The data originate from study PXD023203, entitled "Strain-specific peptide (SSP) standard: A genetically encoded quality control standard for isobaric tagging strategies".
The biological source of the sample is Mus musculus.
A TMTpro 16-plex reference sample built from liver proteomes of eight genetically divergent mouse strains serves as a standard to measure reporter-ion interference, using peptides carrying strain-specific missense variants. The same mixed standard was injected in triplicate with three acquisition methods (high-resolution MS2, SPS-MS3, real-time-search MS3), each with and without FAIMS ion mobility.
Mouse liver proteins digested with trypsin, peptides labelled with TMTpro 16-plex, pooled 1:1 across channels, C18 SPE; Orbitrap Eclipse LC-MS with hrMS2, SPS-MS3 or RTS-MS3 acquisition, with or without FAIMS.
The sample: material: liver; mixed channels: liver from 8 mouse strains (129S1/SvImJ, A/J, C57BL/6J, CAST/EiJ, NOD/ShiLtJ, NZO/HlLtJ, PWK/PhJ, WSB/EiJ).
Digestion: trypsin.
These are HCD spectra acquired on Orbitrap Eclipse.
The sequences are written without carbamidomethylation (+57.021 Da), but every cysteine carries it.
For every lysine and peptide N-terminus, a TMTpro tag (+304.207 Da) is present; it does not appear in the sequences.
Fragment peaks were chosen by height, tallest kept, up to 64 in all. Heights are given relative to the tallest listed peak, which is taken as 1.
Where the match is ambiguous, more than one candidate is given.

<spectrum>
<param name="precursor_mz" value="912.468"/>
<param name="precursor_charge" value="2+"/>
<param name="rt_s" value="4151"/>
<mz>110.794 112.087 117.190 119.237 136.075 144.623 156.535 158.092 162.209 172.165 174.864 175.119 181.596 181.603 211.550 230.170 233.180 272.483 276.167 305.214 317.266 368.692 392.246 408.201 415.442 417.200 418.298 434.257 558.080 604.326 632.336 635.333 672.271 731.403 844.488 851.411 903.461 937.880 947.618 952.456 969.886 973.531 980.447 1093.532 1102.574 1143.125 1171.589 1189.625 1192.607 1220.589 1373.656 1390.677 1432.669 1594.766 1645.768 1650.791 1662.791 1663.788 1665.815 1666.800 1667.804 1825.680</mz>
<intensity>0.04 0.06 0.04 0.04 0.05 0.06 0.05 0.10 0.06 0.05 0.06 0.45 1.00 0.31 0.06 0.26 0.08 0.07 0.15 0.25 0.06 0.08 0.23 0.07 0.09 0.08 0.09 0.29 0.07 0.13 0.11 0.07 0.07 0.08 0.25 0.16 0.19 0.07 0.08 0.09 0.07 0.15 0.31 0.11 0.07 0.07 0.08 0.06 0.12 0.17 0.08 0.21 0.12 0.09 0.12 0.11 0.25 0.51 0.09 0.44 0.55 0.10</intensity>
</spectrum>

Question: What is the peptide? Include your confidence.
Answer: ENSSEELVSQLER (prob. 99%)

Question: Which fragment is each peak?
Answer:
  112.087 immonium R-17
  158.092 y1-17
  175.119 y1
  305.214 intact tag
  434.257 b1
  632.336 y5
  635.333 b3
  731.403 y6
  844.488 y7
  851.411 b5
  903.461 p-18^2
  952.456 a6
  973.531 y8
  980.447 b6
  1093.532 b7
  1102.574 y9
  1171.589 y10-18
  1192.607 b8
  1373.656 y12-17
  1390.677 y12

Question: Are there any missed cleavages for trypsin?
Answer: No site was missed.

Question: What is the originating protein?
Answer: ATP-binding cassette sub-family C member 6 (Abcc6, Q9R1S7), residues 248 to 260.

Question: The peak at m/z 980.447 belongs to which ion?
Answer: Identity of m/z 980.447: b6 - the first 6 residues (ENSSEE), charge 1+.